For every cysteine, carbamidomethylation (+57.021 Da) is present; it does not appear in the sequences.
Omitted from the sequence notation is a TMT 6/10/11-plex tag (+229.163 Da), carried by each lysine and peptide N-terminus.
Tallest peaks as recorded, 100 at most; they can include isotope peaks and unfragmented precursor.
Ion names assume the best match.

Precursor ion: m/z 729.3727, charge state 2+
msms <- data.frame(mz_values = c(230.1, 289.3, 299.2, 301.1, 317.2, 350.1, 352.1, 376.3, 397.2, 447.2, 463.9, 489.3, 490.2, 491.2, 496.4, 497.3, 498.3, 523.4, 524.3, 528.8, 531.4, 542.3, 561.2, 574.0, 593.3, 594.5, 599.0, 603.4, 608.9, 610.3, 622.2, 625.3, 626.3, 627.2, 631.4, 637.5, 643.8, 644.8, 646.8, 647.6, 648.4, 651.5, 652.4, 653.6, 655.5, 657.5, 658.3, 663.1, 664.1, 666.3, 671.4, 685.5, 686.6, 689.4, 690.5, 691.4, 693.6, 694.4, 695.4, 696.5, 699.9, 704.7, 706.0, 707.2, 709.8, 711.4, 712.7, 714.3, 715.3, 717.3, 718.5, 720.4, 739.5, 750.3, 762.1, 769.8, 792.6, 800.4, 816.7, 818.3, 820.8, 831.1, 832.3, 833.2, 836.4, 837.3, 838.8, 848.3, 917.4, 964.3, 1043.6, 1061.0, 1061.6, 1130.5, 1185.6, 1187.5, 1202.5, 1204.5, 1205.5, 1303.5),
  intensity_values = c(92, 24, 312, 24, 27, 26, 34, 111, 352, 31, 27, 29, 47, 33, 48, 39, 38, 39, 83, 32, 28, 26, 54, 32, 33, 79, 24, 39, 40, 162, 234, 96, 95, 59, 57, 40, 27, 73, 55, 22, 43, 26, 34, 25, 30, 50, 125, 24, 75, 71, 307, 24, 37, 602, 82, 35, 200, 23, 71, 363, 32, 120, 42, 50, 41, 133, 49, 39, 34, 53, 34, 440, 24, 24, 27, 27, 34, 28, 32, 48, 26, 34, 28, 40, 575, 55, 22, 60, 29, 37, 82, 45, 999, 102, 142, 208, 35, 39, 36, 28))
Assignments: 1061.6 (y7) | 836.4 (y5) | 720.4 (p-H2O(2+)) | 397.2 (b1) | 622.2 (b3) | 610.3 (y3) | 376.3 (y1) | 524.3 (b3-H3PO4) | 1043.6 (y7-H2O) | 523.4 (y2) | 593.3 (y3-NH3) | 917.4 (b6-H2O)
Candidate: S(+79.97)PQPESFK
ID confidence: very high
Next best: none found
PTMs: phosphorylation on S1 | Formula: C57[13C]8H103N12[15N]2O21P | Monoisotopic mass: 1456.7369 Da | Precursor mass error: -4.1 ppm | Protein match: Proliferation marker protein Ki-67 (MKI67, P46013) | Protein positions: 2466-2473 | Order taken from the database: P2-Q3, P4-E5

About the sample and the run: The sample analysed here came from Homo sapiens. Conditions of this sample: strain: HEK293T; material: cells; extract: phosphopeptide enrichment (Fe-NTA); fraction: 4. Proteins were digested with trypsin. Fragmentation was carried out by CID, with Orbitrap Fusion Lumos as the instrument. The fragment scans are low resolution (about ±0.5 m/z).